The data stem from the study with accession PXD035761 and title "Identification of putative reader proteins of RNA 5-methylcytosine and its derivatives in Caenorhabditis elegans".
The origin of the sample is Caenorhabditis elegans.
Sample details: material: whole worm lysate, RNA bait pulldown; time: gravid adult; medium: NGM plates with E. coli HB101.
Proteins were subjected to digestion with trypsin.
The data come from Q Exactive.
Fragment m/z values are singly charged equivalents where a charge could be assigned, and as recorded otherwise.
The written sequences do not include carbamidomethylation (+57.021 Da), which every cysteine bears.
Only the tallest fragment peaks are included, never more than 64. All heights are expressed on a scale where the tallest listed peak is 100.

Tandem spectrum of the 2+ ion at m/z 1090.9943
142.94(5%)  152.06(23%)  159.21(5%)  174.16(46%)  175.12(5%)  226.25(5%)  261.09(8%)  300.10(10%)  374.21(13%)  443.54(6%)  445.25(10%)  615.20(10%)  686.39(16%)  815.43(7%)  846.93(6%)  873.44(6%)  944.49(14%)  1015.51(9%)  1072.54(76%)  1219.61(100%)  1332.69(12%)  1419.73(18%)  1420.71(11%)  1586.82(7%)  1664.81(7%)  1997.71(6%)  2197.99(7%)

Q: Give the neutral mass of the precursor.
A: 2179.974 Da, which is the difference m/z − 1.00728 multiplied by 2.

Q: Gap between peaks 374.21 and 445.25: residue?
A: The gap amounts to 71.04; the matching residue is alanine (A) at residue mass 71.04.

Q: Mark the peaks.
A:
y1: 175.12
y3: 374.21
y4: 445.25
y6: 686.39
y7: 815.43
y8: 944.49
y9: 1015.51
y10: 1072.54
y11: 1219.61
y12: 1332.69
y13: 1419.73
b3-H2O: 300.10
b6-H2O: 615.20
int ME: 261.09

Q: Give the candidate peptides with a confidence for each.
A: EGMEADESIFGAEEQLAAQR, 0.99

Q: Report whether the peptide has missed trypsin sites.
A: Zero missed sites.

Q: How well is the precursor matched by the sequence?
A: Referenced to the computed m/z of 1090.9919, the error is +2.2 ppm.

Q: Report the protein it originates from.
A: Splicing factor Cactin (cacn-1, G5EG14), residues 512 to 531.

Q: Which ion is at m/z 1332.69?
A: m/z 1332.69 is identified as y12, representing the last 12 residues (IFGAEEQLAAQR), charge 1+.